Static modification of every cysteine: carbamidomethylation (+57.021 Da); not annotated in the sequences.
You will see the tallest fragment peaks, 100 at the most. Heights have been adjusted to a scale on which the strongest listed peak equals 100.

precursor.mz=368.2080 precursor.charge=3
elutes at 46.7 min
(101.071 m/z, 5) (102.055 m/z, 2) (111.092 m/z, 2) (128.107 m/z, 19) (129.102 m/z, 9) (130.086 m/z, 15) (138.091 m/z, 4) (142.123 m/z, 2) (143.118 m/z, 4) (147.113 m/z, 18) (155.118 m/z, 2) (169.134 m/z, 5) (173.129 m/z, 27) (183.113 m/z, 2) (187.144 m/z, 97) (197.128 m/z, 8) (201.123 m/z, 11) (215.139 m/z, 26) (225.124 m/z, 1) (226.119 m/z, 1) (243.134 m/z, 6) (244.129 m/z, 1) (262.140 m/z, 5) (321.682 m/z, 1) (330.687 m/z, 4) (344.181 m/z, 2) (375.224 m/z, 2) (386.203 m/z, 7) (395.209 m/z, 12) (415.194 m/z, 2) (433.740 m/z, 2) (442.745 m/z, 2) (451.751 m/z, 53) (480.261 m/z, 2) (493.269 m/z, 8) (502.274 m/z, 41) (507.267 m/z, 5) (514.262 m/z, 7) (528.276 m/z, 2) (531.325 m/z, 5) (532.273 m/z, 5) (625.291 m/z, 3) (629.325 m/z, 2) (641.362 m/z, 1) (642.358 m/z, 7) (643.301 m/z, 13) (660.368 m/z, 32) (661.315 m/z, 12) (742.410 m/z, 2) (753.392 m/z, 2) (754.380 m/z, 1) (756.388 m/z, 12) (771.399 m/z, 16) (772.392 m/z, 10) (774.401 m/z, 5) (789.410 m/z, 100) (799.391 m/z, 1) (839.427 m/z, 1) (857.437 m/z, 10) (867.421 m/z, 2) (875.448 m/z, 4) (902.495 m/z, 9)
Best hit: VTLEERLDK [confident]
Modifications: none
Mass error: -0.7 ppm
Bonds covered: 8 of 8
Taxon: Homo sapiens
Order not shown by the fragments: none
Fragment ions: [(102.055, "imm E"), (129.102, "y1-18"), (130.086, "y1-17"), (147.113, "y1"), (173.129, "a2"), (183.113, "b2-18"), (187.144, "int TL-28"), (197.128, "int TL-18"), (201.123, "b2"), (215.139, "int TL"), (225.124, "int LE-18"), (243.134, "int LE"), (244.129, "y2-18"), (262.140, "y2"), (321.682, "y5-18(2+)"), (330.687, "y5(2+)"), (344.181, "int TLE"), (375.224, "y3"), (386.203, "y6-18(2+)"), (395.209, "y6(2+)"), (415.194, "int EER"), (442.745, "y7-18(2+)"), (451.751, "y7(2+)"), (493.269, "y8-18(2+)"), (502.274, "y8(2+)"), (514.262, "int ERLD"), (528.276, "int LEER"), (531.325, "y4"), (642.358, "y5-18"), (660.368, "y5"), (771.399, "y6-18"), (789.410, "y6"), (902.495, "y7")]

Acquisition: The biological material was derived from Homo sapiens. Enzyme used for proteolysis: trypsin. These are HCD spectra.